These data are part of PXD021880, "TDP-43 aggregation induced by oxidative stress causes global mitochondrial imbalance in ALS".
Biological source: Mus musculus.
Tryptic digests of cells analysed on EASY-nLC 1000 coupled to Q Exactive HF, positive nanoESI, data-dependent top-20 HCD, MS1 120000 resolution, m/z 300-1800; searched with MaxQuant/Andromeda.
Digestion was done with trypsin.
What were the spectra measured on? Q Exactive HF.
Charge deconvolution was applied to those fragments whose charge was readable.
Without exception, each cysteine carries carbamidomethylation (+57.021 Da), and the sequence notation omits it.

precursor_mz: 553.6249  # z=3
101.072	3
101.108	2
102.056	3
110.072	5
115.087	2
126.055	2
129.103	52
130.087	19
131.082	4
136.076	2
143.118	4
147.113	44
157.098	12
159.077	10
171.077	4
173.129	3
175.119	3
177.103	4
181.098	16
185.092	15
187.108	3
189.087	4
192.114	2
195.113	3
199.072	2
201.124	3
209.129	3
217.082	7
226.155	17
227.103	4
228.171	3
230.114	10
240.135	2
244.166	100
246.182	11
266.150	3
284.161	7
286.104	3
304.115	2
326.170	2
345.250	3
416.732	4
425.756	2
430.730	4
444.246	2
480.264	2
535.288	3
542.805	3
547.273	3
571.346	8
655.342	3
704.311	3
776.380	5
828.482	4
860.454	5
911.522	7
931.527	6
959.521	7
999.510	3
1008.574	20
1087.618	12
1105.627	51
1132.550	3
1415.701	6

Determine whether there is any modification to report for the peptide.
No, nothing to report.

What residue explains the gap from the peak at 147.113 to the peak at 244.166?
They sit 97.053 apart, and that matches proline (P) (residue mass 97.053).

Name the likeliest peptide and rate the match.
  SPVKQDKSEISTDPK (99%)

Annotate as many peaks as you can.
y1	147.11
y2	244.17
y5	547.27
b2	185.09
b3	284.16
b6	655.34
b9	999.51
b13	1415.70
y1-H2O	129.10
y1-NH3	130.09
y2-H2O	226.16
b3-H2O	266.15
a2	157.10
int STD-H2O	286.10
int STD	304.12
Q immonium	101.07
K immonium	101.11
E immonium	102.06

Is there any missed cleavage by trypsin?
It contains 2, located after K4 and K7.

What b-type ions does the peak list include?
b2, b3, b6, b9 and b13.

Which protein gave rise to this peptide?
Serine/arginine repetitive matrix protein 2 (Srrm2, Q8BTI8), residues 1077 to 1091.

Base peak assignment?
m/z 244.166 is labelled y2, which refers to the last 2 residues (PK), charge 1+.